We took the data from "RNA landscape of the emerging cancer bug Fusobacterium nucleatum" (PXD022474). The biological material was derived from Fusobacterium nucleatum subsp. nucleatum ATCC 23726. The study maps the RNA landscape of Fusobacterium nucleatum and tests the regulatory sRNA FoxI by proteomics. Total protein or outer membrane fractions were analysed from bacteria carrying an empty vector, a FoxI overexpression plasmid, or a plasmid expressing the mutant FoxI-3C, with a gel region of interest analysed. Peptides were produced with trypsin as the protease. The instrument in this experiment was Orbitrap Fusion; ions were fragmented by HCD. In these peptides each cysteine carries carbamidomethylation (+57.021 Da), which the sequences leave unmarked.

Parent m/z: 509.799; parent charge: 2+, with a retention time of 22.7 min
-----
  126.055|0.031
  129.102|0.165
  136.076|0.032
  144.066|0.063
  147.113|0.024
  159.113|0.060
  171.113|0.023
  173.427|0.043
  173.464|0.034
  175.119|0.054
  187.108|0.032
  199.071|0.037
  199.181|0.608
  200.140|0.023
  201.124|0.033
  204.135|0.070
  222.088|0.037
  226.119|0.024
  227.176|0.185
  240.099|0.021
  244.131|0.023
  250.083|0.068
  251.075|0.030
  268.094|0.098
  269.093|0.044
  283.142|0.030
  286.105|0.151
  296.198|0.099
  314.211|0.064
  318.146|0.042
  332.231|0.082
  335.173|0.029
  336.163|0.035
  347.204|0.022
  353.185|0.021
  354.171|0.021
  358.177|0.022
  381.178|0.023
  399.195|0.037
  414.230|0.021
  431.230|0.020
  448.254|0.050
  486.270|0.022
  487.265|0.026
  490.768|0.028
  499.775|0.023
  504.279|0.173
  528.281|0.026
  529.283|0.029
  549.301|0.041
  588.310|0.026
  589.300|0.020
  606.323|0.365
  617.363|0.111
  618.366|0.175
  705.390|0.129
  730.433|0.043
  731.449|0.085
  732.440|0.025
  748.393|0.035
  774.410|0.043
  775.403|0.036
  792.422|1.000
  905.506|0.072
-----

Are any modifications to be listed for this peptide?
Modifications to report: none.

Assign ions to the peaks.
y1 175.119
y3 347.204
y4 448.254
y5 549.301
y6 606.323
y7 705.390
y8 792.422
y9 905.506
b2 227.176
b3 314.211
y4-NH3 431.230
y6-H2O 588.310
y6-NH3 589.300
y8-H2O 774.410
y8-NH3 775.403
b3-H2O 296.198
a2 199.181
int(SV-CO) 159.113
int(SV) 187.108
int(IS) 201.124
int(SVG-H2O) 226.119
int(SVG) 244.131

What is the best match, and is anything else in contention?
IISVGTTATR - secure, 99%

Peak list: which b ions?
b2 and b3.

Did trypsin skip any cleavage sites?
No site was missed.

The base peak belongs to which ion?
Identity of m/z 792.422: y8 - the last 8 residues (SVGTTATR), charge 1+.